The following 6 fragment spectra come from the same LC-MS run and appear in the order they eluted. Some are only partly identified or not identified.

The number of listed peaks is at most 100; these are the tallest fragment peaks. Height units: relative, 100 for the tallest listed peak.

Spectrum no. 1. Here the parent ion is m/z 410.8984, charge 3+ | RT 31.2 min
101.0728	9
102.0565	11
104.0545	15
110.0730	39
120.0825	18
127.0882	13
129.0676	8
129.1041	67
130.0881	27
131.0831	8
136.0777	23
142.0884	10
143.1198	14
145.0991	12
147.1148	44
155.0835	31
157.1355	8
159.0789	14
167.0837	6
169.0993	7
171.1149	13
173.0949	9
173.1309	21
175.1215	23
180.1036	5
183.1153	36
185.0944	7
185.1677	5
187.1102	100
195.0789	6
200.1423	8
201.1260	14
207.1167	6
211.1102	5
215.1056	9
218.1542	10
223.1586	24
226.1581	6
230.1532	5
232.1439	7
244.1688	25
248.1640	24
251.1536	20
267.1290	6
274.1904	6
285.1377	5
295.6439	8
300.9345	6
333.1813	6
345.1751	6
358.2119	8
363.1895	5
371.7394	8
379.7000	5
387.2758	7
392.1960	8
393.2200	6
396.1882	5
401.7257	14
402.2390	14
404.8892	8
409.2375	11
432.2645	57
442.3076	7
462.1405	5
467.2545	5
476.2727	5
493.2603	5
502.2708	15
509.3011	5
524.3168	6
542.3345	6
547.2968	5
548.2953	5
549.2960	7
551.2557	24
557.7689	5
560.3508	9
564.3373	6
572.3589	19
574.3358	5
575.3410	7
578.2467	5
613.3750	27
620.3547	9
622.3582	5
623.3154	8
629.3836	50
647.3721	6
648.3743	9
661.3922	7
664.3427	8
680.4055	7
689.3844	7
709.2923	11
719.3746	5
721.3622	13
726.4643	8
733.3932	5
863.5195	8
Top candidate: QVANHGVLYTK with an M+1 precursor
Match confidence: 0.70
Also possible: QVAN(+0.98)HGVLYTK (0.10); other (0.20)
The 1 Da shift has two readings: isotope or deamidation.
What each peak is, taking the likeliest candidate: 101.0728 is a1 | 110.0730 is imm(H) | 129.1041 is y1-H2O | 130.0881 is y1-NH3 | 136.0777 is imm(Y) | 147.1148 is y1 | 200.1423 is a2 | 211.1102 is b2-NH3 | 230.1532 is y2-H2O | 248.1640 is y2 | 267.1290 is b5-NH3++ | 295.6439 is b6-NH3++ | 345.1751 is b7-NH3++ | 393.2200 is y3-H2O | 404.8892 is precursor-NH3+++ | 409.2375 is y7++ | 493.2603 is y9-NH3++ | 524.3168 is y4 | 680.4055 is y6

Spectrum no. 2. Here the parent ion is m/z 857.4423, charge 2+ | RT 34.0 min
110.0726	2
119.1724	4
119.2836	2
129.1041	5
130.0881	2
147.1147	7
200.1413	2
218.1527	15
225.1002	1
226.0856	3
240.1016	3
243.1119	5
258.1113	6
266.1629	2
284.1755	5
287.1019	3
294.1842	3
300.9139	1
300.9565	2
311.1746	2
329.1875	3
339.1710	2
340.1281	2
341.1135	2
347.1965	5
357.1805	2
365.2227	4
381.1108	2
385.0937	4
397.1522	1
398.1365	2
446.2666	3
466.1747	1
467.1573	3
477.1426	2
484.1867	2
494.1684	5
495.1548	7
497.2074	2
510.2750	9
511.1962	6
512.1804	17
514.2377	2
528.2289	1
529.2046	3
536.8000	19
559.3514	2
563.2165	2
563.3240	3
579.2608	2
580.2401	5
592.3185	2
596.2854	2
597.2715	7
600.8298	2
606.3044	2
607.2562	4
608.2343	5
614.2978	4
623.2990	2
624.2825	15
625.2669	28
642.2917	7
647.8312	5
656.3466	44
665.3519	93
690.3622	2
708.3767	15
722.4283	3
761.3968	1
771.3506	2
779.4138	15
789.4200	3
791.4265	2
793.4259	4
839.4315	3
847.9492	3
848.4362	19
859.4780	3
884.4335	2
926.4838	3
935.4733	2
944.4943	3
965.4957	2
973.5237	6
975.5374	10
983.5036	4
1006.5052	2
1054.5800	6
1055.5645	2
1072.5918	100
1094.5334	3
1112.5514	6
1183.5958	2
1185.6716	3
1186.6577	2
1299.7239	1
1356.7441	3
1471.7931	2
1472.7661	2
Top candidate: QNN(+0.98)GNIPPVAPTPEHK
Match confidence: 0.99
Mods: deamidation on N3
Matched intensity: 52%
Source protein: Stress response regulator gls24 homolog (CKN69_00100, A0A7Z8G6Y4)
Protein's organism: Carnobacterium divergens
What each peak is: 110.0726 is imm(H) | 129.1041 is y1-H2O | 130.0881 is y1-NH3 | 147.1147 is y1 | 225.1002 is b2-H2O | 226.0856 is b2-NH3 | 243.1119 is b2 | 266.1629 is y2-H2O | 284.1755 is y2 | 287.1019 is internal NN(+0.98)G | 294.1842 is internal PPV | 340.1281 is b3-H2O | 341.1135 is b3-NH3 | 365.2227 is internal PPVA | 397.1522 is b4-H2O | 398.1365 is b4-NH3 | 510.2750 is y4 | 511.1962 is b5-H2O | 512.1804 is b5-NH3 | 529.2046 is b5 | 536.8000 is y10++ | 563.3240 is internal PPVAPT | 614.2978 is a6 | 624.2825 is b6-H2O | 625.2669 is b6-NH3 | 642.2917 is b6 | 690.3622 is y6-H2O | 708.3767 is y6 | 761.3968 is y7-H2O | 779.4138 is y7 | 848.4362 is precursor-H2O++ | 935.4733 is b9 | 975.5374 is y9 | 1006.5052 is b10 | 1054.5800 is y10-H2O | 1055.5645 is y10-NH3 | 1072.5918 is y10 | 1185.6716 is y11 | 1299.7239 is y12 | 1356.7441 is y13

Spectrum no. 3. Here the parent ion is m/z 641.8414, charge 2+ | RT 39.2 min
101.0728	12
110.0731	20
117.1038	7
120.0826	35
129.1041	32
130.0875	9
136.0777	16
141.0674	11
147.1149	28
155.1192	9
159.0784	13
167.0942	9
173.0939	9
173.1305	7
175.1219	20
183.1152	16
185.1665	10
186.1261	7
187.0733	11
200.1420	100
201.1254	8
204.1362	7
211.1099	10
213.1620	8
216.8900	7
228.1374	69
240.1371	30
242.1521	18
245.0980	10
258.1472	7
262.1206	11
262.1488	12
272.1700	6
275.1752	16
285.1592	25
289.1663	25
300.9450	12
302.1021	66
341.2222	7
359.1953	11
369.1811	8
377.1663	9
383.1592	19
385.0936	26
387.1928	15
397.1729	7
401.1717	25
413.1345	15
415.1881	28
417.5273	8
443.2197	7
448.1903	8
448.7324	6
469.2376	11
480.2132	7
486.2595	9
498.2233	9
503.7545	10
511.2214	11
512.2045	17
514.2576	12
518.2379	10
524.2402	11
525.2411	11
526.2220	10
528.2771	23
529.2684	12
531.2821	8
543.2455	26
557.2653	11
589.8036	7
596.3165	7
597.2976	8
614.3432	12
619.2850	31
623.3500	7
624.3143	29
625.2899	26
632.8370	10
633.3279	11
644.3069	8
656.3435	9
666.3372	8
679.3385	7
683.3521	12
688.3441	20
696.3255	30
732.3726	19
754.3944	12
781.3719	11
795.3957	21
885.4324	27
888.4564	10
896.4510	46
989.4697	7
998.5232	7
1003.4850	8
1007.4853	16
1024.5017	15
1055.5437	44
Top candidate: NIGIMAH(+57.02)VDAGK
Match confidence: 0.65
Also possible: NIGIMAHVD(+57.02)AGK (0.05); other (0.30)
The fragments leave the site open.
What each peak is, taking the likeliest candidate: 110.0731 is imm(H) | 129.1041 is y1-H2O | 130.0875 is y1-NH3 | 147.1149 is y1 | 186.1261 is y2-H2O | 200.1420 is a2 | 204.1362 is y2 | 211.1099 is b2-NH3 | 228.1374 is b2 | 258.1472 is y3-NH3 | 275.1752 is y3 | 285.1592 is b3 | 397.1729 is internal MAH(+57.02) | 443.2197 is y8++ | 528.2771 is y10++ | 632.8370 is precursor-H2O++ | 633.3279 is precursor-NH3++ | 683.3521 is y6 | 754.3944 is y7 | 885.4324 is y8 | 998.5232 is y9 | 1055.5437 is y10

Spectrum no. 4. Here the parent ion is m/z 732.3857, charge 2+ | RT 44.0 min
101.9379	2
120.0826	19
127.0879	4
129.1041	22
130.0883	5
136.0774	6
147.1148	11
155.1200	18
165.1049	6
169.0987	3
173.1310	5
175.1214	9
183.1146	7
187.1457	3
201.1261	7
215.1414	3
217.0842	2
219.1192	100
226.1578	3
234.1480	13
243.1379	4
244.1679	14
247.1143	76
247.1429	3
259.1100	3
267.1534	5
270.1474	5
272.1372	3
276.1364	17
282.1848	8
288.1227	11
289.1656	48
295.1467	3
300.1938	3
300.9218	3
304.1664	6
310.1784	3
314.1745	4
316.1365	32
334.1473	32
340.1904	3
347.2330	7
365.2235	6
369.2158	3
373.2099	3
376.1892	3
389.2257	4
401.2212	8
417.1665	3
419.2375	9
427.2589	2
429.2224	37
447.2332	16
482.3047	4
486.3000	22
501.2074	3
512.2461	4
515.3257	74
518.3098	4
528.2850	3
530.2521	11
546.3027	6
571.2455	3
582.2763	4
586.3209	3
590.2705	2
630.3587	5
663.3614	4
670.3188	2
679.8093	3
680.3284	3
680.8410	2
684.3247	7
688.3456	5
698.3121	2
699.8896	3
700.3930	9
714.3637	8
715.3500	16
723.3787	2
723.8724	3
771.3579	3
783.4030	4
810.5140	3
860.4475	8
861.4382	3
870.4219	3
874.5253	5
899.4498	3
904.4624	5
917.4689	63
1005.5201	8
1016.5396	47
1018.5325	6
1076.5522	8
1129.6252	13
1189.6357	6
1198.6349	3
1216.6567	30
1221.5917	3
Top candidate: M(+15.99)VSIVGETDPALSK with an M+1 precursor
Match confidence: 0.99
Mods: oxidation on M1
Matched intensity: 64%
What each peak is: 129.1041 is y1-H2O | 130.0883 is y1-NH3 | 147.1148 is y1 | 169.0987 is internal PA | 173.1310 is internal SI-CO | 183.1146 is b2-CH4SO | 201.1261 is internal SI | 217.0842 is internal TD | 219.1192 is a2 | 234.1480 is y2 | 247.1143 is b2 | 270.1474 is b3-CH4SO | 282.1848 is internal PAL | 288.1227 is internal GET | 300.1938 is internal VSI | 316.1365 is b3-H2O | 334.1473 is b3 | 347.2330 is y3 | 369.2158 is internal PALS | 419.2375 is a4 | 429.2224 is b4-H2O | 447.2332 is b4 | 482.3047 is b5-CH4SO | 515.3257 is y5 | 518.3098 is a5 | 546.3027 is b5 | 630.3587 is y6 | 699.8896 is precursor-CH4SO++ | 700.3930 is precursor-CH4SO++ isotope | 714.3637 is b7-H2O | 723.3787 is precursor-NH3++ | 860.4475 is y8 | 917.4689 is y9 | 1016.5396 is y10 | 1129.6252 is y11 | 1216.6567 is y12

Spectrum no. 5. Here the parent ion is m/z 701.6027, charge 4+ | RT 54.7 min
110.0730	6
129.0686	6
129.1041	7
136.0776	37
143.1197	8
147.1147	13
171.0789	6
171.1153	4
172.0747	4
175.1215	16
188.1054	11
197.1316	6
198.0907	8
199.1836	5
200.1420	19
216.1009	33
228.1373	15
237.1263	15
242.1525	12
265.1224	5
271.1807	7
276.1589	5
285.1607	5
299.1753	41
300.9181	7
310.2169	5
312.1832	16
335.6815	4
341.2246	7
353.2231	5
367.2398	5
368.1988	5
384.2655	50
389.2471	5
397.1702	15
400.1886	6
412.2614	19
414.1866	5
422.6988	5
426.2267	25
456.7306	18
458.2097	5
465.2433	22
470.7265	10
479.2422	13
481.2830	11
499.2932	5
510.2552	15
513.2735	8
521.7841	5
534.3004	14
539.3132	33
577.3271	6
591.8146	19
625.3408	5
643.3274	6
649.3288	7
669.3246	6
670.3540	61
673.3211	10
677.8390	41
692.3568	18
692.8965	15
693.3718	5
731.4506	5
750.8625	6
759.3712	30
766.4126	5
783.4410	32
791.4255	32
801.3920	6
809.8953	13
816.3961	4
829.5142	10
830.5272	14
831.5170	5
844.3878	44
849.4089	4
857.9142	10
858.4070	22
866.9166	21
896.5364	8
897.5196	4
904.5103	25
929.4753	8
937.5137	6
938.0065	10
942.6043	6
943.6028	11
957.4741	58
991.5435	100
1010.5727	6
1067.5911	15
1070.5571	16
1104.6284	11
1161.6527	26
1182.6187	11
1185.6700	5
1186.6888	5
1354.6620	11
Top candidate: VC(+57.02)HLYGNLLNTYGDN(+0.98)GNLLMLNHR with an M+1 precursor
Match confidence: 0.90
Mods: carbamidomethylation on C2 and deamidation on N15
Matched intensity: 56%
What each peak is: 110.0730 is imm(H) | 136.0776 is imm(Y) | 172.0747 is internal GN | 175.1215 is y1 | 188.1054 is internal NT-CO | 198.0907 is internal NT-H2O | 200.1420 is internal NL-CO | 216.1009 is internal NT | 228.1373 is internal NL | 237.1263 is internal TY-CO | 265.1224 is internal TY | 285.1607 is internal GNL | 312.1832 is y2 | 335.6815 is y5++ | 341.2246 is internal NLL | 397.1702 is b3 | 400.1886 is internal N(+0.98)GNL | 414.1866 is b7-NH3++ | 422.6988 is b7++ | 426.2267 is y3 | 470.7265 is b8-NH3++ | 479.2422 is b8++ | 510.2552 is b4 | 534.3004 is y9++ | 539.3132 is y4 | 591.8146 is y10++ | 643.3274 is b11++ | 649.3288 is y11++ | 669.3246 is y12-NH3++ | 670.3540 is y5 | 673.3211 is b5 | 677.8390 is y12++ | 750.8625 is y13-NH3++ | 759.3712 is y13++ | 766.4126 is y6-NH3 | 783.4410 is y6 | 801.3920 is y14-NH3++ | 809.8953 is y14++ | 816.3961 is a7 | 844.3878 is b7 | 857.9142 is y15-H2O++ | 858.4070 is y15-NH3++ | 866.9166 is y15++ | 929.4753 is a8 | 957.4741 is b8 | 1010.5727 is y8 | 1067.5911 is y9 | 1070.5571 is b9 | 1182.6187 is y10 | 1354.6620 is y12

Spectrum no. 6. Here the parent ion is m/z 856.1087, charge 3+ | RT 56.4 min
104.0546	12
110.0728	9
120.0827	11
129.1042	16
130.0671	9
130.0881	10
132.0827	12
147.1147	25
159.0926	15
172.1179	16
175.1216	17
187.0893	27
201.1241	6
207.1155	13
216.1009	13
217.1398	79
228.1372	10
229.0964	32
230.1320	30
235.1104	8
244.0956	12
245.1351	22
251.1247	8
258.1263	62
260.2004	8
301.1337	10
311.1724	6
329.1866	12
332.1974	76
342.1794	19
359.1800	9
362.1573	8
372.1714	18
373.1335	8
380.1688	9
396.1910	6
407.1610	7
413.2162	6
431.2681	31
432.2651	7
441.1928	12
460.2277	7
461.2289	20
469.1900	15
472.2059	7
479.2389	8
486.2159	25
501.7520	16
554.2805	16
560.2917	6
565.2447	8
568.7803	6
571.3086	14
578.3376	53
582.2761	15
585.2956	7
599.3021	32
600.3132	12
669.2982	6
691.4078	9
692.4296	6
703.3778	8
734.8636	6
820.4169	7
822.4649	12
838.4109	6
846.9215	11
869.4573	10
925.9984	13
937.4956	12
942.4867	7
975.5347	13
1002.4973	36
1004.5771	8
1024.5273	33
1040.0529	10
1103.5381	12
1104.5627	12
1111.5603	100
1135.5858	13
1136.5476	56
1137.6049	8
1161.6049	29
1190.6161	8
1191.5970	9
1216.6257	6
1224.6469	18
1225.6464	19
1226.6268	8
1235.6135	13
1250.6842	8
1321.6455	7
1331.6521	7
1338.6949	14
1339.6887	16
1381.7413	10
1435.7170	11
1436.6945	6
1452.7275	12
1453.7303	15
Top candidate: MINEEVIVVAHDLTPSDTAQLDR
Match confidence: 0.99
Mods: none
Matched intensity: 21%
Source protein: Phosphoenolpyruvate-protein phosphotransferase (ptsP, A0A5F0N0H4)
Protein's organism: Carnobacterium divergens
What each peak is: 104.0546 is imm(M) | 110.0728 is imm(H) | 175.1216 is y1 | 217.1398 is a2 | 245.1351 is b2 | 359.1800 is b3 | 501.7520 is y9++ | 585.2956 is y5-NH3 | 600.3132 is y11-NH3++ | 703.3778 is y6 | 734.8636 is y13++ | 869.4573 is y16++ | 925.9984 is y17++ | 975.5347 is y18++ | 1002.4973 is y9 | 1040.0529 is y19++ | 1103.5381 is y10 | 1104.5627 is y20++ | 1161.6049 is y21++ | 1216.6257 is y11 | 1331.6521 is y12

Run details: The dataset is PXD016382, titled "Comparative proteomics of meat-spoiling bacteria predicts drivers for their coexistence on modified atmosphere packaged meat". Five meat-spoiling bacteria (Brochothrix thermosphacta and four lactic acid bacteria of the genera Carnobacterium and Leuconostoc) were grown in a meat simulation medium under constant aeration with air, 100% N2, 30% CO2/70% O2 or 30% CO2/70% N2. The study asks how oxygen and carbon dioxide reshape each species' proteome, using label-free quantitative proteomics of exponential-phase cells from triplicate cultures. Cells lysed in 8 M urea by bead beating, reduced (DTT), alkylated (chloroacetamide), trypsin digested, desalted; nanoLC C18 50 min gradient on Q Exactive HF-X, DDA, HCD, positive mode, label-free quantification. Experimental condition: material: bacterial cells; medium: meat simulation medium; time: exponential growth phase. Proteins were digested with trypsin. Precursors were fragmented using HCD; instrument: Q Exactive HF-X.